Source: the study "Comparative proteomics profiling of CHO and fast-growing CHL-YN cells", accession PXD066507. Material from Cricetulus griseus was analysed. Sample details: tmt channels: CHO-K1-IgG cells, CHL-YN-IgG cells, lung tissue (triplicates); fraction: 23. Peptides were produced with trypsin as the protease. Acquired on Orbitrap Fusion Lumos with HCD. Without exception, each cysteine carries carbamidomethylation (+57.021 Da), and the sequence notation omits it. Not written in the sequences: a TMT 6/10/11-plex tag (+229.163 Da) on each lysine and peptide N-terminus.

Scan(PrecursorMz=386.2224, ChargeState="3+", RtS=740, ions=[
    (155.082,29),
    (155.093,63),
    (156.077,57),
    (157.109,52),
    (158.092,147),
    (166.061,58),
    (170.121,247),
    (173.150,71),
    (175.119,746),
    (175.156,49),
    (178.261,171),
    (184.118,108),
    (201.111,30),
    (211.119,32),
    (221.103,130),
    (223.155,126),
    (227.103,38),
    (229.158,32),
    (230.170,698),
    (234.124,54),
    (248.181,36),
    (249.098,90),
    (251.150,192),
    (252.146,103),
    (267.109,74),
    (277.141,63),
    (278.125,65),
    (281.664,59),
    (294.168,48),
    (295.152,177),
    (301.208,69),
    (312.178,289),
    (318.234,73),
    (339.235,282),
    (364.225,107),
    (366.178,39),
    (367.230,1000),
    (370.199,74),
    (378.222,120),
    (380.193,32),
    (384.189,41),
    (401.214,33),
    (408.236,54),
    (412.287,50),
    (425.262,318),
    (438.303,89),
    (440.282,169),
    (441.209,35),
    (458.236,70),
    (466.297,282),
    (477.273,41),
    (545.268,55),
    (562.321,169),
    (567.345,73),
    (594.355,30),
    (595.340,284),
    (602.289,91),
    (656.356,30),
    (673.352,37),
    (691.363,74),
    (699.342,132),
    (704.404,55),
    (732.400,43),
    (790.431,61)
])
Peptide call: HVEHLHR (almost certain, 99%)
Elemental formula: C48[13C]4H82N17[15N]O12 | Monoisotopic mass: 1155.6464 Da | Error: -0.9 ppm | Backbone bonds with an ion: 6 of 6 | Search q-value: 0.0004 | Source protein: Cullin-2 (Cul2, G3HT32) | Order taken from the database: none
Assigned peaks:
y1-H2O 157.109
y1-NH3 158.092
y1 175.119
b1++ 184.118
int(HL-CO) 223.155
cleaved tag 230.170
int(EH-H2O) 249.098
int(HL) 251.150
int(EH) 267.109
y4++ 281.664
y2-H2O 294.168
y2-NH3 295.152
y2 312.178
a1 339.235
int(VEH) 366.178
b1 367.230
int(EHL) 380.193
y3-NH3 408.236
y3 425.262
a2 438.303
b2 466.297
y4 562.321
a3 567.345
b3 595.340
y5-H2O 673.352
y5 691.363
a4 704.404
b4 732.400
y6 790.431
Likely also present: ARPGSGPER, charge 3, m/z 385.89; its peaks: y3 401.214, y4 458.236, y5 545.268, y6 602.289, y7 699.342